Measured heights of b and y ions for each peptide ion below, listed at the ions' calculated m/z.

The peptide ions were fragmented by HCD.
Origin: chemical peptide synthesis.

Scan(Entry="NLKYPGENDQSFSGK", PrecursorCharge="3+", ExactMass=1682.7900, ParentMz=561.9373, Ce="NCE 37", mz_array=[147.1128, 204.1343, 228.1343, 291.1663, 356.2292, 438.2347, 441.7012, 516.2433, 519.2925, 525.2667, 583.2596, 653.3253, 664.7913, 673.3668, 768.3522, 769.3495, 785.3808, 802.4094, 882.3952, 1011.4378, 1068.4592, 1165.5120], intensity_array=[30, 53, 25, 100, 16, 48, 3, 4, 48, 87, 18, 32, 4, 11, 35, 15, 4, 10, 25, 4, 12, 22], annotation=["y1", "y2", "b2", "y3", "b3", "y4", "y8^2", "b9^2", "b4", "y5", "y11^2", "y6", "y12^2", "b6", "y7", "b14^2", "y14^2", "b7", "y8", "y9", "y10", "y11"])

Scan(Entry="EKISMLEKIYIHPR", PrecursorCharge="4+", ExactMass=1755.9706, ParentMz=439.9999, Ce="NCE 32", mz_array=[136.5895, 175.1190, 205.1190, 258.1448, 261.6610, 272.1717, 309.5239, 343.1927, 352.5381, 371.2289, 390.2328, 399.7347, 409.2306, 433.9129, 462.9236, 463.7822, 500.6183, 522.3147, 528.3035, 536.8072, 543.3166, 584.8455, 589.3014, 650.3657, 685.3780, 693.8818, 702.3855, 798.4621, 926.5571, 1055.5996], intensity_array=[2, 28, 13, 7, 4, 100, 3, 8, 1, 14, 10, 10, 49, 8, 17, 25, 7, 27, 18, 4, 4, 20, 3, 10, 51, 22, 9, 23, 4, 4], annotation=["y2^2", "y1", "y3^2", "b2", "y4^2", "y2", "y7^3", "y5^2", "y8^3", "b3", "y9^3", "y6^2", "y3", "y10^3", "y11^3", "y7^2", "y12^3", "y4", "y8^2", "b9^2", "y13^3", "y9^2", "b5", "y10^2", "y5", "y11^2", "b6", "y6", "y7", "y8"])

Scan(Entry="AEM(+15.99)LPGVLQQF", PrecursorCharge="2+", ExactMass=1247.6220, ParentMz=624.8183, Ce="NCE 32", mz_array=[166.0863, 201.0870, 294.1448, 348.1224, 422.2034, 461.2065, 535.2875, 558.2592, 615.2807, 714.3491, 788.4301, 827.4332, 901.5142, 955.4918], intensity_array=[38, 11, 35, 100, 8, 17, 6, 3, 12, 69, 54, 19, 4, 7], annotation=["y1", "b2", "y2", "b3", "y3", "b4", "y4", "b5", "b6", "b7", "y7", "b8", "y8", "b9"])

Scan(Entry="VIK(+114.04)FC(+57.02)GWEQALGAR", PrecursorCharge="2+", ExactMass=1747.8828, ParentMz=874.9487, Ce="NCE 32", mz_array=[175.1190, 213.1598, 246.1561, 303.1775, 416.2616, 455.2976, 487.2987, 602.3660, 615.3573, 744.3999, 768.8724, 930.4792, 987.5007, 1147.5312, 1294.5997, 1536.7375], intensity_array=[8, 7, 2, 17, 9, 20, 9, 4, 13, 21, 19, 11, 43, 68, 100, 14], annotation=["y1", "b2", "y2", "y3", "y4", "b3", "y5", "b4", "y6", "y7", "y12^2", "y8", "y9", "y10", "y11", "y12"])

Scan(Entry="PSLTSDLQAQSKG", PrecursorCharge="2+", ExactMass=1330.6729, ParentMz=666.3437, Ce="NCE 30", mz_array=[185.0921, 204.1343, 291.1663, 298.1761, 399.2238, 419.2249, 490.2620, 601.2828, 618.3206, 714.3668, 731.4046, 842.4254, 846.4316, 913.4625, 933.4636, 1034.5112, 1147.5953, 1234.6273], intensity_array=[84, 31, 41, 40, 29, 26, 60, 36, 19, 12, 36, 13, 32, 17, 83, 100, 51, 56], annotation=["b2", "y2", "y3", "b3", "b4", "y4", "y5", "b6", "y6", "b7", "y7", "b8", "y8", "b9", "y9", "y10", "y11", "y12"])